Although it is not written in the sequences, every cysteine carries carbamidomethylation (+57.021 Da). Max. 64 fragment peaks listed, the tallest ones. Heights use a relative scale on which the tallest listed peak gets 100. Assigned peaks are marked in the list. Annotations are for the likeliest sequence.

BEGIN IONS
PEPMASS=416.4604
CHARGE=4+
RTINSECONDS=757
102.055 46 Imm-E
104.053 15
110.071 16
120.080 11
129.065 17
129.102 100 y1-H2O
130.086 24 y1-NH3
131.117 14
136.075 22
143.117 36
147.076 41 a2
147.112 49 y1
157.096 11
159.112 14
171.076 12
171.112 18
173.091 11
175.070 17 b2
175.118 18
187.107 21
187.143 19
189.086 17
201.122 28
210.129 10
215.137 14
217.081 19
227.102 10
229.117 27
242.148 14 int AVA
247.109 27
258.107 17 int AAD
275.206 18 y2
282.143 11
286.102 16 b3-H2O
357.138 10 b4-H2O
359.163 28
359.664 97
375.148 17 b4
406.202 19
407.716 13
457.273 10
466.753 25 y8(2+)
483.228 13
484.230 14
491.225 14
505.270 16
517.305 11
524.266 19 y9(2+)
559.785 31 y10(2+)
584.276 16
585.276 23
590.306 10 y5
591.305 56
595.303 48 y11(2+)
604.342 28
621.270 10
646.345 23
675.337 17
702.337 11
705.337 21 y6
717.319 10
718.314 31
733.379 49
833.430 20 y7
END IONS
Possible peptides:
- SSEAVAADVKDEGEKK: 99%
Mods: none | Chemical formula: C68H115N19O29 | Bonds covered: 11 of 15 | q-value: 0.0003

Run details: In terms of species, the sample is from Actinia fragacea. Sample details: extract: SDT buffer protein extract, trypsin digest. The proteins had been digested by trypsin. Which instrument? Q Exactive HF.